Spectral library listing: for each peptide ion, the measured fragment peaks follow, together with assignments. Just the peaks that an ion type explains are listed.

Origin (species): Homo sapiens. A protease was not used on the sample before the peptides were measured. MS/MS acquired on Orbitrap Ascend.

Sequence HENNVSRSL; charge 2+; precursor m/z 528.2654
  110.071 = 8 "imm H"
  239.114 = 3 "a2"
  249.098 = 2 "b2-H2O"
  267.109 = 6 "b2"
  462.267 = 2 "y4"
  561.335 = 1 "y5"
  675.379 = 2 "y6"
  772.397 = 1 "y7-NH3"
  789.422 = 17 "y7"
  837.401 = 3 "b7"
  918.465 = 17 "y8"
  1055.523 = 100 "precursor"
Conf.: secure, 98%

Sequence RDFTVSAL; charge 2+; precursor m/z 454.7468
  120.081 = 5 "imm F"
  131.081 = 12 "SA-CO internal"
  132.102 = 29 "y1"
  159.077 = 6 "SA internal"
  169.098 = 3 "VS-H2O internal"
  187.108 = 2 "VS internal"
  203.139 = 18 "y2"
  272.136 = 5 "b2"
  290.171 = 2 "y3"
  353.680 = 4 "b6^2"
  391.208 = 1 "a3"
  419.204 = 8 "b3"
  492.258 = 3 "a4"
  502.241 = 16 "b4-H2O"
  520.252 = 44 "b4"
  591.325 = 27 "a5"
  601.310 = 3 "b5-H2O"
  619.321 = 35 "b5"
  678.357 = 17 "a6"
  688.342 = 100 "b6-H2O"
  706.352 = 58 "b6"
  749.395 = 64 "a7"
  759.380 = 6 "b7-H2O"
  777.389 = 74 "b7"
Conf.: secure, 99%

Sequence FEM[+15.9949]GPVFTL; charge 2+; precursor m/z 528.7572
  120.081 = 100 "imm F"
  132.102 = 29 "y1"
  233.150 = 53 "y2"
  249.124 = 37 "a2"
  277.119 = 10 "b2"
  362.207 = 13 "y3-H2O"
  613.301 = 10 "b6-CH4SO"
  615.352 = 10 "y6-H2O"
  649.305 = 11 "a6"
  677.296 = 46 "b6"
  760.367 = 27 "b7-CH4SO"
  796.375 = 8 "a7"
  824.363 = 25 "b7"
  925.408 = 7 "b8"
Conf.: probable, 95%

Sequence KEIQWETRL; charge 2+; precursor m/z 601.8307
  240.134 = 4 "b2-H2O"
  371.230 = 2 "b3"
  389.253 = 4 "y3"
  482.264 = 1 "b4-NH3"
  518.296 = 3 "y4"
  704.374 = 9 "y5"
  814.411 = 3 "b6"
  832.431 = 10 "y6"
  945.516 = 16 "y7"
  1054.531 = 2 "b8-NH3"
  1071.561 = 3 "b8"
  1074.559 = 15 "y8"
  1202.659 = 100 "precursor"
Conf.: secure, 99%